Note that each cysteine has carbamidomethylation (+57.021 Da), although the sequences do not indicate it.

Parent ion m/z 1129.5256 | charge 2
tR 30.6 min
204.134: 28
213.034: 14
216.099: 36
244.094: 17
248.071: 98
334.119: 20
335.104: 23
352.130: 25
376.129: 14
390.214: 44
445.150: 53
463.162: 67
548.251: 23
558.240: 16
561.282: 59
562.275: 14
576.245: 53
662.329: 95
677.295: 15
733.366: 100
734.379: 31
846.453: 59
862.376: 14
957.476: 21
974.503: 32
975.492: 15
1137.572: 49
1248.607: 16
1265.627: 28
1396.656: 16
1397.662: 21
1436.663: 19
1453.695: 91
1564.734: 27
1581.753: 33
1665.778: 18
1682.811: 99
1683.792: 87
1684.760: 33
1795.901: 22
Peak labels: 204.13 -> y2 | 216.10 -> internal SQ | 248.07 -> b2 | 335.10 -> b3 | 376.13 -> internal CSQ | 390.21 -> y3 | 445.15 -> b4-H2O | 463.16 -> b4 | 548.25 -> a5 | 558.24 -> b5-H2O | 561.28 -> y5 | 576.25 -> b5 | 662.33 -> y6 | 677.30 -> b6 | 733.37 -> y7 | 846.45 -> y8 | 862.38 -> b8 | 957.48 -> y9-NH3 | 974.50 -> y9 | 1137.57 -> y10 | 1248.61 -> y11-NH3 | 1265.63 -> y11 | 1396.66 -> y12 | 1397.66 -> y12 13C | 1436.66 -> y13-NH3 | 1453.70 -> y13 | 1564.73 -> y14-NH3 | 1581.75 -> y14 | 1665.78 -> y15-NH3 | 1682.81 -> y15 | 1795.90 -> y16
Candidate peptides:
1. SCSQITQGMQYQLATGNWGK, 0.99
Modifications: only the fixed ones
Calculated monoisotopic mass: 2257.0256 Da
Precursor error: +4.9 ppm
Share of listed intensity explained: 83%
Cleavages seen: 16 of 19
Residues the ladder does not order: S1-C2, G16-N17, G19-K20

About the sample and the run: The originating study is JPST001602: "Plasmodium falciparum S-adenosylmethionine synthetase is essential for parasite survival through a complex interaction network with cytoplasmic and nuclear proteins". Conditions of this sample: organism: Plasmodium falciparum; strain: NF54; extract: streptavidin pull-down of biotinylated proteins; method: nanoLC-MS/MS Orbitrap Exploris 480 DDA positive mode. The proteins had been digested by trypsin. MS/MS fragmentation: HCD.